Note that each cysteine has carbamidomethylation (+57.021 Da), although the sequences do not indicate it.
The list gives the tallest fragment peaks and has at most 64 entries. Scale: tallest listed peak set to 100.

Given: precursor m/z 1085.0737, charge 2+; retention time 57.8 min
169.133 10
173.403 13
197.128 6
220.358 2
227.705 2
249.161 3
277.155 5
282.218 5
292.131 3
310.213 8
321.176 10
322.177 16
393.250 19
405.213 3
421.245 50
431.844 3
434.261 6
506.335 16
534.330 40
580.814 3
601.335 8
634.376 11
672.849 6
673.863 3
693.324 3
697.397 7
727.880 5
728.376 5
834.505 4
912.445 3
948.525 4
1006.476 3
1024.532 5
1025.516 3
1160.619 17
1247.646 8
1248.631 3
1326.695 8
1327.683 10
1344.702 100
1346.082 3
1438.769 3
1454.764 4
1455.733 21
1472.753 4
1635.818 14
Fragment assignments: 321.18 -> y3 +SSK | 434.26 -> y4 +I | 634.38 -> y6 +SL | 834.51 -> y8 +SI | 948.53 -> y9 +N | 1160.62 -> y11 +PD | 580.81 -> y11(2+) | 1247.65 -> y12 +S | 1344.70 -> y13 +P | 672.85 -> y13(2+) | 1472.75 -> y14 +Q | 1635.82 -> y15 +Y | 322.18 -> b3 +(pyro)-QLP | 421.25 -> b4 +V | 534.33 -> b5 +I | 697.40 -> b6 +Y | 1326.70 -> y13-18 | 1327.68 -> y13-17 | 1454.76 -> y14-18 | 1455.73 -> y14-17 | 727.88 -> y14-18(2+) | 728.38 -> y14-17(2+) | 197.13 -> a2 | 393.25 -> a4 | 506.34 -> a5 | 249.16 -> int(IY-28) | 277.16 -> int(IY) | 292.13 -> int(YQ) | 310.21 -> int(LPV) | 405.21 -> int(IYQ) | 601.34 -> int(PVIYQ)
Proposed sequence: (pyro)-QLPVIYQPSPDNSISLISSK
Confidence in the match: firm
Other candidates: n/a
Mods: cyclisation to pyroglutamate on the N-terminus
Molecular formula: C98H157N23O32
Share of listed intensity explained: 87%
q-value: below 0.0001
Protein match: Periplasmic oligopeptide-binding protein (oppA, A0A0D8FXN5)
Position in protein: 586-605
Species: Ferrimicrobium acidiphilum
Observed mass: 2168.133 Da
Residues the ladder does not order: Q1-P3, P10-D11, S13-I14, S15-L16, S18-K20

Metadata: The sample material stems from Ferrimicrobium acidiphilum DSM 19497. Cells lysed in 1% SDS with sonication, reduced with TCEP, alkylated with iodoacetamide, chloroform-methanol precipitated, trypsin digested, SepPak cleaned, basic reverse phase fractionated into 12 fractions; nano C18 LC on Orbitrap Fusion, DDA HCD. The sample: strain: DSM 19497; material: cells. Digest: trypsin. The measurements used Orbitrap Fusion as the mass spectrometer and HCD for fragmentation.